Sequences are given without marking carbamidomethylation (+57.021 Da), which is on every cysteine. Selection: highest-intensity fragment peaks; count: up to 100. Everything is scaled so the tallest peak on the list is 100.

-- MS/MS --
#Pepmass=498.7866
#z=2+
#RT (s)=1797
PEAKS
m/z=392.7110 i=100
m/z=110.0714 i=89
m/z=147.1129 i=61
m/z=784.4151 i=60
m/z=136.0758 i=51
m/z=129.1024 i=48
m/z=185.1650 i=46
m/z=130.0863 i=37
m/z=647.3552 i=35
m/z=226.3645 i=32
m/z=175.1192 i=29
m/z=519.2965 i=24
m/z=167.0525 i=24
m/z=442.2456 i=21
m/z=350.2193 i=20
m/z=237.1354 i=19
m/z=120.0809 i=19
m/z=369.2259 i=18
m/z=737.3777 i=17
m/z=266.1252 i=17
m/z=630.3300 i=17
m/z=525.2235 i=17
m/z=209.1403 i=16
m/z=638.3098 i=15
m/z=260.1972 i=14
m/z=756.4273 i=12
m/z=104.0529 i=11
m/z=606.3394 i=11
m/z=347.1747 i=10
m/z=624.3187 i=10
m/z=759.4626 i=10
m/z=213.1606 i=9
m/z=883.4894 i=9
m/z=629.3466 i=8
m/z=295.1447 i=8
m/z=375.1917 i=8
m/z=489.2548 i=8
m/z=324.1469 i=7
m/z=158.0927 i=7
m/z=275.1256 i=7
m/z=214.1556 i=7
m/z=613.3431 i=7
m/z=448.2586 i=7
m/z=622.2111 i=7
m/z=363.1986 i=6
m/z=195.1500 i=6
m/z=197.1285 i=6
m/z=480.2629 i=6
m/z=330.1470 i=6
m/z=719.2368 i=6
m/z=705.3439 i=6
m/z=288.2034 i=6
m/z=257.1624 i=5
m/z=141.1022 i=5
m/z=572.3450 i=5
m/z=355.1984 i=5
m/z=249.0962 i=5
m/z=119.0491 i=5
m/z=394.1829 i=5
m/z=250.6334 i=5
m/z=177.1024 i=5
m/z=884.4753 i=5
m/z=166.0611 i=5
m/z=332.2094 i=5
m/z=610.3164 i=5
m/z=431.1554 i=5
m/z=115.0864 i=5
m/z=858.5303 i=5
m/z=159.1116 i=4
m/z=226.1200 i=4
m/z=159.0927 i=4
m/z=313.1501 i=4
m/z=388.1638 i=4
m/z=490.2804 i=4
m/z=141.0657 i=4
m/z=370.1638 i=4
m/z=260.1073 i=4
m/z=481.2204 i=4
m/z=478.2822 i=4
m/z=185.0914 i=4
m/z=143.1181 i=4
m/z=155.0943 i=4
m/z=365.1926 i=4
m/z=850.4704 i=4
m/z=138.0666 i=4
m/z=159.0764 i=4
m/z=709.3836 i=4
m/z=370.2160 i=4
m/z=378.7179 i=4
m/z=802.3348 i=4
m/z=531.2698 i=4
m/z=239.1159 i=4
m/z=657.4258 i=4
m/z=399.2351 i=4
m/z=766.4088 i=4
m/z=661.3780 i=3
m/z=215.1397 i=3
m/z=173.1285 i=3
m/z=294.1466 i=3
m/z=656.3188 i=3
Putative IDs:
- IVHQAGMLK (99%)
Modifications: none | Molecular formula: C44H77N13O11S | Calculated mass: 995.5586 Da | Precursor error: +0.0 ppm | Share of listed intensity explained: 58% | Backbone bonds with an ion: 8 of 8 | Precursor neutral mass: 995.559 Da | Specificity: one end was not made by the enzyme
Peak identities:
- y1, 147.11
- y2, 260.20
- y4, 448.26
- y5, 519.30
- y6, 647.36
- y7, 784.42
- y7++, 392.71
- y8, 883.49
- y8++, 442.25
- b2, 213.16
- b3, 350.22
- b4, 478.28
- b6, 606.34
- b7, 737.38
- y1-H2O, 129.10
- y1-NH3, 130.09
- y6-NH3, 630.33
- b2-H2O, 195.15
- b3-H2O, 332.21
- a2, 185.17
- a7, 709.38
- int(VH-CO), 209.14
- int(VH), 237.14
- int(AGM), 260.11
- int(HQ), 266.13
- int(VHQ), 365.19
- int(QAGM), 388.16
- int(HQAG), 394.18
- imm(M), 104.05
- imm(H), 110.07

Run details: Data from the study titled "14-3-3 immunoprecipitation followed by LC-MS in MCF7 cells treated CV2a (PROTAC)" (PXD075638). The sample originates from Homo sapiens. Pan-14-3-3 antibody immunoprecipitation from 1 mg lysate on protein A/G magnetic beads, on-bead trypsin digestion, C18 desalting; nanoLC C18 50 cm, 68 min gradient, Orbitrap Exploris 480, DDA HCD positive mode. Digestion enzyme: trypsin. Instrument used: Orbitrap Exploris 480. Fragmentation used: HCD.